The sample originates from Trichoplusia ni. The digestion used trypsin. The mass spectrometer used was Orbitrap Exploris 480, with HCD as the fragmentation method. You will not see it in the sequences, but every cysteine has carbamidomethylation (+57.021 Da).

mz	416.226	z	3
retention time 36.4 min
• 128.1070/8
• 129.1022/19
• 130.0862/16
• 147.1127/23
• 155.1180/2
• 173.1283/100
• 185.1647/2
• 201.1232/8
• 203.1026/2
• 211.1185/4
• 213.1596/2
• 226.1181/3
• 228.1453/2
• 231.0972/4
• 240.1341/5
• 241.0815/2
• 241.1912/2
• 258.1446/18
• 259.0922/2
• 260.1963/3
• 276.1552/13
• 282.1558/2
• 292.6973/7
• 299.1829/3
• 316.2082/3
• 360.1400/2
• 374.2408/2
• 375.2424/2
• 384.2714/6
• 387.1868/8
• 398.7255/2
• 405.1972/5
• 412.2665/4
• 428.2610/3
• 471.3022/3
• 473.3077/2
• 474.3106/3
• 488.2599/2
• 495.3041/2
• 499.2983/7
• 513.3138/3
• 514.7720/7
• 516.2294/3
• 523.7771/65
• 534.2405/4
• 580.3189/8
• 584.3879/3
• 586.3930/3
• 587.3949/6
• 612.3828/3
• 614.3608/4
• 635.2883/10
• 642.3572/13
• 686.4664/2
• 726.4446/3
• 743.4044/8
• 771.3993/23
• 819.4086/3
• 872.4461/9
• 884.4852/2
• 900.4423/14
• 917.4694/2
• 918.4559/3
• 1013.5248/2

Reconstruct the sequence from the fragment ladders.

Charge 3+ and m/z 416.226 put the neutral mass of the precursor at 1245.656 Da.

y series, reading in from the C-terminus, initial value water plus a proton (19.018):
y1 147.1127: +128.0949 = K
y2 276.1552: +129.0425 = E
y3 405.1972: +129.0420 = E
y4 534.2405: +129.0433 = E
y5 635.2883: +101.0478 = T
y7 819.4086: +184.1203 = maybe A + L/I; order not shown
Gap between the last y ion and the whole peptide (MH+): 427.25 = residues not identified by this step

b ladder from the N-terminus, baseline proton = 1.007:
b2 201.1232: +200.1159 = maybe L/I + S, or T + V; order not shown
b4 428.2610: +227.1378 = maybe A + R, or L/I + N, or Q + V; order not shown
b5 499.2983: +71.0373 = A
b6 612.3828: +113.0845 = L/I

Result: [200.1159][227.1378]ALTEEEK, incomplete where a mass is shown. Read L as L or I.

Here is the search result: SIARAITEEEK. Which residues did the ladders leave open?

SI weighs 200.116, for the gap of 200.1159.
AR weighs 227.138, for the gap of 227.1378.
The whole peptide comes to 1245.656 Da, against 1245.656 measured.

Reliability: almost certain
Ion assignments:
ion	m/z
a2	173.1283
y9²⁺	523.7771
y1	147.1127
y1-H2O	129.1022
y2-H2O	258.1446
y1-NH3	130.0862
y2	276.1552
y5	635.2883
y3-H2O	387.1868
b2	201.1232
y10²⁺	580.3189
y9-H2O²⁺	514.7720
b5	499.2983
y3	405.1972
y4	534.2405
internal IARA	412.2665
internal TE	231.0972
b6	612.3828
b4	428.2610
y4-H2O	516.2294
internal ARA	299.1829
a6	584.3879
y7	819.4086
a5	471.3022
internal TEE	360.1400
y3²⁺	203.1026
internal AR	228.1453
internal EE	259.0922
y8²⁺	488.2599
internal EE-H2O	241.0815